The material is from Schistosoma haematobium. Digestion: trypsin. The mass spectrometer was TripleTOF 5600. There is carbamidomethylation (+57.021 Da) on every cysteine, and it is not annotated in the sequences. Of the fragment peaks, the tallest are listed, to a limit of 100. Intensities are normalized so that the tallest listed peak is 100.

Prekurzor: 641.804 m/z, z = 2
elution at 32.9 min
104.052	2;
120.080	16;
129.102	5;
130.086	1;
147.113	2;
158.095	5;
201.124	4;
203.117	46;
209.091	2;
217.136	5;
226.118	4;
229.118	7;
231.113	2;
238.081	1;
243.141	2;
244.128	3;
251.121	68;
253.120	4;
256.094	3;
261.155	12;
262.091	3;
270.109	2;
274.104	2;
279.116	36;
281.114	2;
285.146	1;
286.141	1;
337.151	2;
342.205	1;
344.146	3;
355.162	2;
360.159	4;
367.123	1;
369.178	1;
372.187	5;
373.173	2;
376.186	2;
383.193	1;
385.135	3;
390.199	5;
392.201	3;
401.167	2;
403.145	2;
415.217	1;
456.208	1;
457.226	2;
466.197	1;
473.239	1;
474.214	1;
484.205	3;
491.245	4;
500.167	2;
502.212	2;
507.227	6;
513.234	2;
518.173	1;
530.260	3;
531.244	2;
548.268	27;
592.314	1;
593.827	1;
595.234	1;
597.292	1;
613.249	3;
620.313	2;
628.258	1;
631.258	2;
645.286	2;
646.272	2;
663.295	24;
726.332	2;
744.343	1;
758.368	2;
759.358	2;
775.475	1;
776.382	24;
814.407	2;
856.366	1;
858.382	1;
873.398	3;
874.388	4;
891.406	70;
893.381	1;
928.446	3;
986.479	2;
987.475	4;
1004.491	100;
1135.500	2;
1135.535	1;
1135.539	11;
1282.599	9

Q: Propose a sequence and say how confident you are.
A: {"FMIDLDGTENK": "99%"}

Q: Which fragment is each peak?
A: 104.052 imm M, 120.080 imm F, 129.102 y1-H2O+, 130.086 y1-NH3+, 147.113 y1+, 201.124 internal-ID-CO, 229.118 internal-ID, 244.128 y2-NH3+, 251.121 a2+, 256.094 internal-DGT-H2O, 261.155 y2+, 274.104 internal-DGT, 279.116 b2+, 286.141 internal-LDG, 342.205 internal-IDL, 344.146 internal-DLD, 360.159 internal-MID, 372.187 y3-H2O+, 373.173 y3-NH3+, 390.199 y3+, 392.201 b3+, 401.167 internal-DLDG, 403.145 internal-DGTE, 457.226 internal-IDLD, 473.239 y4-H2O+, 491.245 y4+, 507.227 b4+, 530.260 y5-H2O+, 531.244 y5-NH3+, 548.268 y5+, 592.314 a5+, 620.313 b5+, 645.286 y6-H2O+, 646.272 y6-NH3+, 663.295 y6+, 758.368 y7-H2O+, 759.358 y7-NH3+, 776.382 y7+, 873.398 y8-H2O+, 891.406 y8+, 986.479 y9-H2O+, 1004.491 y9+, 1135.535 y10+, 1282.599 p+

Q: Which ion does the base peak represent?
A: At m/z 1004.491 the ion is y9+, which denotes the last 9 residues (IDLDGTENK), charge 1+.

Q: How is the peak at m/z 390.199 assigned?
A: You are looking at y3+ at m/z 390.199, which corresponds to the last 3 residues (ENK), charge 1+.